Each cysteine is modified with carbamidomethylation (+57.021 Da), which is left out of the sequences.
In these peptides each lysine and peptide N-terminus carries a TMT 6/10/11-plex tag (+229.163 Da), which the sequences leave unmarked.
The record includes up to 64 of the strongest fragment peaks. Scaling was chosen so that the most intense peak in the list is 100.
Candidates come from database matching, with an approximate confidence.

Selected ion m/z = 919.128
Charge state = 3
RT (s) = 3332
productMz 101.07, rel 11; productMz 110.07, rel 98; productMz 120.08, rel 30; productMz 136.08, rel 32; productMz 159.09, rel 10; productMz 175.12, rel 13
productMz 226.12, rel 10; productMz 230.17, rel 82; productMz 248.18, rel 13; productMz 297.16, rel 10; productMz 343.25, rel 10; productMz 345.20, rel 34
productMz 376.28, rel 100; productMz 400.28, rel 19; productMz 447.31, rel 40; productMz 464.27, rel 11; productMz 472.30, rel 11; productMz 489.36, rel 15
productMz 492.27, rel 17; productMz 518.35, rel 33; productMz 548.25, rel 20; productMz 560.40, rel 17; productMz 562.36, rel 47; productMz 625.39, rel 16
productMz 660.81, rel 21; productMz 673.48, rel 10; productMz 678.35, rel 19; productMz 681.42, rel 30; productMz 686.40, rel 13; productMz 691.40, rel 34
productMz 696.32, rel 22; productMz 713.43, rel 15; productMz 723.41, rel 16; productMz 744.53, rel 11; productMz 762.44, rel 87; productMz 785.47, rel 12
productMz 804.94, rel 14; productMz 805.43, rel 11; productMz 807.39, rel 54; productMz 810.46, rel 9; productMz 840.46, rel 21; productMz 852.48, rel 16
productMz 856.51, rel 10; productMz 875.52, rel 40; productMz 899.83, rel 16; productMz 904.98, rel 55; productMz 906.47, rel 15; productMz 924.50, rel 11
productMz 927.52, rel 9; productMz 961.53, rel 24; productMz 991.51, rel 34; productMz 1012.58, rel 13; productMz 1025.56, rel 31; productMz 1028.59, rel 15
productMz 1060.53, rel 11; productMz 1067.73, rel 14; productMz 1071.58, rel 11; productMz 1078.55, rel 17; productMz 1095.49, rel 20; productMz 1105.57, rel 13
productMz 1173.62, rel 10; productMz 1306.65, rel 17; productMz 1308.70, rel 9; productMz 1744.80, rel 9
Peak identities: immonium H = 110.07; immonium F = 120.08; immonium Y = 136.08; immonium W = 159.09; cleaved tag = 230.17; b1 = 345.20; y1 = 376.28; a2 = 464.27; b2 = 492.27; y2 = 562.36; b3 = 678.35; y3 = 691.40; y4 = 762.44; b4 = 807.39; y5 = 875.52; b6 = 991.51; y6 = 1012.58; b7-H2O = 1060.53; b7 = 1078.55; b8-H2O = 1173.62; b9 = 1306.65
Peptide call: DFWELASLDCYNHLAEWK
Confidence: 99%
Elemental formula: C122[13C]8H185N27[15N]2O35S | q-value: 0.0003 | Source protein: DNA-dependent protein kinase catalytic subunit (PRKDC, P78527) | Location: 2992-3009 | Precursor neutral mass: 2754.362 Da

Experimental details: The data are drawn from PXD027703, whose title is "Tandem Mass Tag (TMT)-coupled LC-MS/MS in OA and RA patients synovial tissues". The biological source of the sample is Homo sapiens. Sample conditions: run type: fraction series; material: synovial tissue; mixed groups: rheumatoid arthritis pools and osteoarthritis pools; extract: high pH reversed-phase peptide fraction. Digestion enzyme: trypsin. Fragmentation was carried out by HCD, with Q Exactive as the instrument.